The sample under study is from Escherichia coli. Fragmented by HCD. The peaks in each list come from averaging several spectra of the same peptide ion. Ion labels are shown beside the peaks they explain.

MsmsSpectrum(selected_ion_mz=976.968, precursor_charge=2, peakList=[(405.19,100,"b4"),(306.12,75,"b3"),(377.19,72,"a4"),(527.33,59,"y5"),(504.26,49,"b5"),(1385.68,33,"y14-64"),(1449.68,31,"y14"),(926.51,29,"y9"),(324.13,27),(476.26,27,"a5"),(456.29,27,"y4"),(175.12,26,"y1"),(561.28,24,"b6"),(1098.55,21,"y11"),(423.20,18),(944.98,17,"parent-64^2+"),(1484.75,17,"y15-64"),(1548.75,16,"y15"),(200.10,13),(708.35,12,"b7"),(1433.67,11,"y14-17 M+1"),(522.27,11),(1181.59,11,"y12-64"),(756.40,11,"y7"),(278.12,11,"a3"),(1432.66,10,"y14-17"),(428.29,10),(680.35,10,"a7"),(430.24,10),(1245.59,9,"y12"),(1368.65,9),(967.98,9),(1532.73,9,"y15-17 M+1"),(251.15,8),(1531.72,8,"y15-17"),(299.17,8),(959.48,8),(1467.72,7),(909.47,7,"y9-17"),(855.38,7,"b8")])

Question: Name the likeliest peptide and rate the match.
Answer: E[Glu->pyro-Glu]GHVVGFM[Oxidation]GDGINDAPALR
How sure: 99%

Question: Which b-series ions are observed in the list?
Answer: b3, b4, b5, b6, b7 and b8.

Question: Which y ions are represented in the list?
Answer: y1, y4, y5, y7, y9, y11, y12, y14 and y15.

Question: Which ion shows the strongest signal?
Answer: The ion b4 gives the peak at m/z 405.19; it corresponds to the first 4 residues (EGHV), charge 1+.